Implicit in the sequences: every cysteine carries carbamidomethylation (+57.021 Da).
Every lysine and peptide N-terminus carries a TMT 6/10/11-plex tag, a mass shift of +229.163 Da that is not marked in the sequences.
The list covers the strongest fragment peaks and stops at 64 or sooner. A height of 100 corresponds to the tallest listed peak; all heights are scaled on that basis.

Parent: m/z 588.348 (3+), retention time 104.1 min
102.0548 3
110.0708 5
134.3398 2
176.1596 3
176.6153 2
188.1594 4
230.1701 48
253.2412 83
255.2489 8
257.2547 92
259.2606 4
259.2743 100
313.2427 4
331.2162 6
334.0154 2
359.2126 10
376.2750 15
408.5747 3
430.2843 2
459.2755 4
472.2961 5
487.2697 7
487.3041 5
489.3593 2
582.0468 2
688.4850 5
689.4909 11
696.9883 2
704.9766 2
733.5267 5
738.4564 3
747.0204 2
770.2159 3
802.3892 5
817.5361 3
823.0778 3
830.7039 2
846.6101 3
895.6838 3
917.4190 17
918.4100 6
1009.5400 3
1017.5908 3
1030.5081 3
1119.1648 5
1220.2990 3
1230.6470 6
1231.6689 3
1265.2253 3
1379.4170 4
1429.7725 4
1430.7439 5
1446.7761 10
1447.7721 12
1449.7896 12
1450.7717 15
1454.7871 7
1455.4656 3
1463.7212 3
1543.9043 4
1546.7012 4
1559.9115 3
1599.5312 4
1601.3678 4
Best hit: EQWEDLKK [90%]
Modified residues: only the fixed ones | Calculated monoisotopic mass: 1762.0234 Da | Share of listed intensity explained: 20% | Bonds covered: 6 of 7 | Precursor neutral mass: 1762.022 Da
Interpreted peaks:
| m/z | ion |
|---|---|
| 102.05 | imm(E) |
| 230.17 | intact tag |
| 331.22 | a1 |
| 359.21 | b1 |
| 376.28 | y1 |
| 459.28 | a2 |
| 487.27 | b2 |
| 733.53 | y2 |
| 802.39 | b4 |
| 846.61 | y3 |
| 917.42 | b5 |
| 1030.51 | b6 |

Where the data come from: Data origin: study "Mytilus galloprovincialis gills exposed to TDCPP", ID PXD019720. The material is from Mytilus galloprovincialis. Enzymatic digestion was performed using trypsin. The mass spectrometer was LTQ Orbitrap Elite.